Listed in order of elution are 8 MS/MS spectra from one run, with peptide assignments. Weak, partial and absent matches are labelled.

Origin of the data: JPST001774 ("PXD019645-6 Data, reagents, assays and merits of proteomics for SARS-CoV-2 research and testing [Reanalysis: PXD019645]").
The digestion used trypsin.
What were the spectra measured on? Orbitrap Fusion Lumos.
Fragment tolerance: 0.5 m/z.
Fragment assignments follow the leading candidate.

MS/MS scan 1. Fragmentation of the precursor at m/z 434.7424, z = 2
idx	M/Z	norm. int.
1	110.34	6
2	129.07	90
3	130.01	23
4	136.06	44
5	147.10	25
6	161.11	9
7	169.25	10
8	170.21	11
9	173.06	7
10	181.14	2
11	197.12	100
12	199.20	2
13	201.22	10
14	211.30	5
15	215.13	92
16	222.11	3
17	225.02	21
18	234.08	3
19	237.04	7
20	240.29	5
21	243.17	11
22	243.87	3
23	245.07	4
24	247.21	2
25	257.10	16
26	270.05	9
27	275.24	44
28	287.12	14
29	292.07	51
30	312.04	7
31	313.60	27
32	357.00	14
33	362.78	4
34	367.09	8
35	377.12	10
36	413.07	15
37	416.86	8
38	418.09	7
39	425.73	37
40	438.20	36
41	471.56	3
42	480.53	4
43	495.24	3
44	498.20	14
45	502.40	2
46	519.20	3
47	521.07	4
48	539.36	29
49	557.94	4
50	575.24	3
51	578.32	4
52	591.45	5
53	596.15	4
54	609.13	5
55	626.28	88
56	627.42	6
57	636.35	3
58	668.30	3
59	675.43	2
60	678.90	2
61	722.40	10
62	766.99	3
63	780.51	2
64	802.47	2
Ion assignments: 147.10 [y1+ +K]; 275.24 [y2+ +K]; 438.20 [y3+ +Y]; 539.36 [y4+ +T]; 626.28 [y5+ +S]; 243.17 [b2+ +EI]; 722.40 [b6+]; 129.07 [y1-H2O+]; 225.02 [b2-H2O+]; 215.13 [a2+]; 425.73 [p-H2O++]; 136.06 [Imm-Y]; 627.42 [y5+ isotope]
Sequence: EISTYKK
Match probability: 80%
Not ruled out: nothing close
Precursor neutral mass: 867.470 Da

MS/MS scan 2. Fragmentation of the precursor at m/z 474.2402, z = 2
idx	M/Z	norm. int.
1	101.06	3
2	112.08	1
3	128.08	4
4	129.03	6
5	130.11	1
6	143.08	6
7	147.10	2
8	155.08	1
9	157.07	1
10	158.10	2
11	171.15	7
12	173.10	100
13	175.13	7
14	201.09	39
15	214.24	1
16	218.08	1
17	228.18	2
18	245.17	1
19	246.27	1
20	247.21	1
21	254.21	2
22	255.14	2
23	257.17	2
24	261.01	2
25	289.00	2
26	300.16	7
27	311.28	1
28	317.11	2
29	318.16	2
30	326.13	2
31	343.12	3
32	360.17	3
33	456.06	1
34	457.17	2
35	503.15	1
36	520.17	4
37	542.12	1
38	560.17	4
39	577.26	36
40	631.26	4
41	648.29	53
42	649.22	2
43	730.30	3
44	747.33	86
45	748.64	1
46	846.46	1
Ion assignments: 175.13 [y1+ +R]; 360.17 [y3+ +GQ]; 520.17 [y4+ +C(+57.02)]; 577.26 [y5+ +G]; 648.29 [y6+ +A]; 747.33 [y7+ +V]; 201.09 [b2+ +TV]; 300.16 [b3+ +V]; 631.26 [y6-NH3+]; 730.30 [y7-NH3+]; 173.10 [a2+]; 649.22 [y6+ isotope]
Sequence: TVVAGC(+57.02)GQR
Match probability: 98%
Not ruled out: nothing close
Explained intensity: 83%
Precursor neutral mass: 946.466 Da

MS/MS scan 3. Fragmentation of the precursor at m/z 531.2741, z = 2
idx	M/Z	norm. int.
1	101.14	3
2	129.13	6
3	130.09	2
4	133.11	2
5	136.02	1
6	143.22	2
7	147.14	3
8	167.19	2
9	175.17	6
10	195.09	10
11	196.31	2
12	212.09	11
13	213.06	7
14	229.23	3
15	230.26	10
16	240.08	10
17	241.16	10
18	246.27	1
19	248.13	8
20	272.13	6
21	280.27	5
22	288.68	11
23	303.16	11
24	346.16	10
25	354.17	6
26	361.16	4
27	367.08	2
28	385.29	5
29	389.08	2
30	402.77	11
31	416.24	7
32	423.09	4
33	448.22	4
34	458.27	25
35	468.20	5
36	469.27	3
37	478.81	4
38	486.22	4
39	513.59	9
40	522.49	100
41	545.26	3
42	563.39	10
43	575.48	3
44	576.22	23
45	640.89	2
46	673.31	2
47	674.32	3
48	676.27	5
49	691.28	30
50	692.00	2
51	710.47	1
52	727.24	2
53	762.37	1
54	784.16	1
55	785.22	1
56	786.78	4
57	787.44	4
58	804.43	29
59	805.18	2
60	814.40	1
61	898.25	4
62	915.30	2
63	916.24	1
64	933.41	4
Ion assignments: 147.14 [y1+ +K]; 303.16 [y2+ +R]; 416.24 [y3+ +L]; 576.22 [y4+ +C(+57.02)]; 288.68 [y4++]; 691.28 [y5+ +D]; 346.16 [y5++]; 804.43 [y6+ +L]; 402.77 [y6++]; 933.41 [y7+ +E]; 486.22 [b4+]; 915.30 [b7+ +C(+57.02)LR]; 129.13 [y1-H2O+]; 673.31 [y5-H2O+]; 674.32 [y5-NH3+]; 787.44 [y6-NH3+]; 240.08 [b2-H2O+]; 354.17 [b3-NH3+]; 468.20 [b4-H2O+]; 101.14 [a1+]; 522.49 [p-H2O++]; 916.24 [b7+ isotope]
Sequence: QELDC(+57.02)LRK
Match probability: 99%
Not ruled out: nothing close
Explained intensity: 60%
Precursor neutral mass: 1060.534 Da

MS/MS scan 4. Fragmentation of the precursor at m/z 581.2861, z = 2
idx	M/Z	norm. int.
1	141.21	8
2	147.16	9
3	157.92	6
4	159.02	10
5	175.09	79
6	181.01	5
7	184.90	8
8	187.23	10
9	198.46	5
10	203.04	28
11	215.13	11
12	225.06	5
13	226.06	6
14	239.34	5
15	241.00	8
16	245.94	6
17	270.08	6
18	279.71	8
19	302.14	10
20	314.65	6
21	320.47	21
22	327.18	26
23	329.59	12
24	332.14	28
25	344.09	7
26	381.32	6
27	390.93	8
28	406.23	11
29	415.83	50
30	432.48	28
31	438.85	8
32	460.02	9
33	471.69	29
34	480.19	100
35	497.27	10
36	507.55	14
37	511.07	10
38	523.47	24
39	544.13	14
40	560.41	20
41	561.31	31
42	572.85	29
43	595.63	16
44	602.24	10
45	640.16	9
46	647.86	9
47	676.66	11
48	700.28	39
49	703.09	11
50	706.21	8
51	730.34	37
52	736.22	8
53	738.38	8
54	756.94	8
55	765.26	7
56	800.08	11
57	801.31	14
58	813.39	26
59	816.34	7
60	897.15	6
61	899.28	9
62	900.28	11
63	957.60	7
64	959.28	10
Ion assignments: 561.31 [y4+]; 415.83 [y6++ +LR]; 480.19 [y7++ +E]; 203.04 [b2+ +SD]; 332.14 [b3+ +E]; 730.34 [b6+ +LRE]; 801.31 [b7+ +A]; 344.09 [y2-NH3+]; 813.39 [y6-NH3+]; 175.09 [y1+ or a2+]; 159.02 [Imm-W]
Sequence: SDELREAWR
Match probability: 85%
Not ruled out: nothing close
Explained intensity: 40%
Precursor neutral mass: 1160.558 Da

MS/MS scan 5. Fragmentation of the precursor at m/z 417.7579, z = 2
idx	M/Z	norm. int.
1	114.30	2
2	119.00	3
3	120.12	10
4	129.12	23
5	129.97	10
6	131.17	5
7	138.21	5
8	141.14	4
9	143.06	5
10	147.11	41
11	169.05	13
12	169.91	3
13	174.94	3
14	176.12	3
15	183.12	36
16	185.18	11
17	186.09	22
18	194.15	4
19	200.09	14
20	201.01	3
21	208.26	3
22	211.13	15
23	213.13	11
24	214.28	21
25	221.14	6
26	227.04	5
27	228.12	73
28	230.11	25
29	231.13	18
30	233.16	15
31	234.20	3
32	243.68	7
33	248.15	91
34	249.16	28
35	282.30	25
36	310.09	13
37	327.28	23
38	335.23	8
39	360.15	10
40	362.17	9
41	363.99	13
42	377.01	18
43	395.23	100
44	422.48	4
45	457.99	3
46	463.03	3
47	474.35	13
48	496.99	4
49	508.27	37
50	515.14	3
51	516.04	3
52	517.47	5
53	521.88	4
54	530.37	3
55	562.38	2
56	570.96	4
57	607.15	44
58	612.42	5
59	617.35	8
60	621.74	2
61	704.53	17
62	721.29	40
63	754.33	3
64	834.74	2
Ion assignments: 147.11 [y1+ +K]; 248.15 [y2+ +T]; 395.23 [y3+ +F]; 508.27 [y4+ +I]; 721.29 [y6+ +NV]; 228.12 [b2+ +LN]; 327.28 [b3+ +V]; 129.12 [y1-H2O+]; 230.11 [y2-H2O+]; 211.13 [b2-NH3+]; 310.09 [b3-NH3+]; 200.09 [a2+]; 120.12 [Imm-F]
Sequence: LNVIFTK
Match probability: 95%
Not ruled out: nothing close
Explained intensity: 52%
Precursor neutral mass: 833.501 Da

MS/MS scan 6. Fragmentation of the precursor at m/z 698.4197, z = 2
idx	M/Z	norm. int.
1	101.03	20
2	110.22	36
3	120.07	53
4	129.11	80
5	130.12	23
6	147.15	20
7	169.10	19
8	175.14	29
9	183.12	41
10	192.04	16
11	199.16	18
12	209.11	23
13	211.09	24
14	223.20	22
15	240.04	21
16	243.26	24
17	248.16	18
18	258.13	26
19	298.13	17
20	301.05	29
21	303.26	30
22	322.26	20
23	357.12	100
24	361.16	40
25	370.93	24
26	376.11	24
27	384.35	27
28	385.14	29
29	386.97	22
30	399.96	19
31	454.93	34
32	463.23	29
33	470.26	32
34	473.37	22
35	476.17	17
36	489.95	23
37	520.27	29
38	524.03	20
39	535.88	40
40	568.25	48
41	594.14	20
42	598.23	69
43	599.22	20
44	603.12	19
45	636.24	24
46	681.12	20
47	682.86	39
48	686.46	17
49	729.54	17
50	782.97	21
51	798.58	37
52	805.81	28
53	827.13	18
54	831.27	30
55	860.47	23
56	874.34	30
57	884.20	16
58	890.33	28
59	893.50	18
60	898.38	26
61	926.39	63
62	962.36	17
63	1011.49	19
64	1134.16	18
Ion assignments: none
Sequence: unassigned
Precursor neutral mass: 1394.825 Da

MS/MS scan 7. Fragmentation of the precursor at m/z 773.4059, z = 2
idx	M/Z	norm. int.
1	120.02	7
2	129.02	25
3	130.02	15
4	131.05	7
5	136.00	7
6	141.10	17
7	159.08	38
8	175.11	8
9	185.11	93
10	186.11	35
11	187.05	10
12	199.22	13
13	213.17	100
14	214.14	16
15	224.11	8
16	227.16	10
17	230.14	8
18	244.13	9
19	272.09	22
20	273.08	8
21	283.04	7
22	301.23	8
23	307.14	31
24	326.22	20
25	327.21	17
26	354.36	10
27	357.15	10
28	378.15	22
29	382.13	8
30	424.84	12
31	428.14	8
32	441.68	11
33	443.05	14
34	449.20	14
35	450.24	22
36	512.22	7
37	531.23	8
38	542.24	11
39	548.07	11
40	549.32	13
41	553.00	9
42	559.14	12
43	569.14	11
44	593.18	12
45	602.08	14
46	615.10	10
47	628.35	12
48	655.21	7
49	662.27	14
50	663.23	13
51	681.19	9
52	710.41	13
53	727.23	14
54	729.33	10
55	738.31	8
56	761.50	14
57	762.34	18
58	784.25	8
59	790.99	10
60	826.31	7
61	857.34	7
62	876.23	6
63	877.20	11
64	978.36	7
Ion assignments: 307.14 [y2+ +C(+57.02)K]; 378.15 [y3+ +A]; 449.20 [y4+ +A]; 662.27 [y6+ +NV]; 761.50 [y7+ +V]; 213.17 [b2+ +LV]; 326.22 [b3+ +I]; 512.22 [b4+ +W]; 129.02 [y1-H2O+]; 531.23 [y5-NH3+]; 185.11 [a2+]; 159.08 [Imm-W]
Sequence: LVIWGTDVNVAAC(+57.02)K
Match probability: 99%
Not ruled out: nothing close
Explained intensity: 39%
Precursor neutral mass: 1544.797 Da

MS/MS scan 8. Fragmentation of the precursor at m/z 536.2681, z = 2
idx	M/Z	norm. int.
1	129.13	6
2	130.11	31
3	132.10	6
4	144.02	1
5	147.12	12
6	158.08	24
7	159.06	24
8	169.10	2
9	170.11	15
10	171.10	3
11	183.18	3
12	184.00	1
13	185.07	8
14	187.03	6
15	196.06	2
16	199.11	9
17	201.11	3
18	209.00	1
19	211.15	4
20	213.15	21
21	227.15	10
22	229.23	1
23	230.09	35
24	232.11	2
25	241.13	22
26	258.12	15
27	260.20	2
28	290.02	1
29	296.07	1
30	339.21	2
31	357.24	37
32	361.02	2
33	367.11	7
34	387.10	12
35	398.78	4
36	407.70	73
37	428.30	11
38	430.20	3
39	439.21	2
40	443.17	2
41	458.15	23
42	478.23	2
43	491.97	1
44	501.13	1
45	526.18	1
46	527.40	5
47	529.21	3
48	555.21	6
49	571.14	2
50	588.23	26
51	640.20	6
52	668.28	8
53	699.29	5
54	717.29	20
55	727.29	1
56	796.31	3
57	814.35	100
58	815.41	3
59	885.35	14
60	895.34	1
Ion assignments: none
Sequence: unassigned
Precursor neutral mass: 1070.522 Da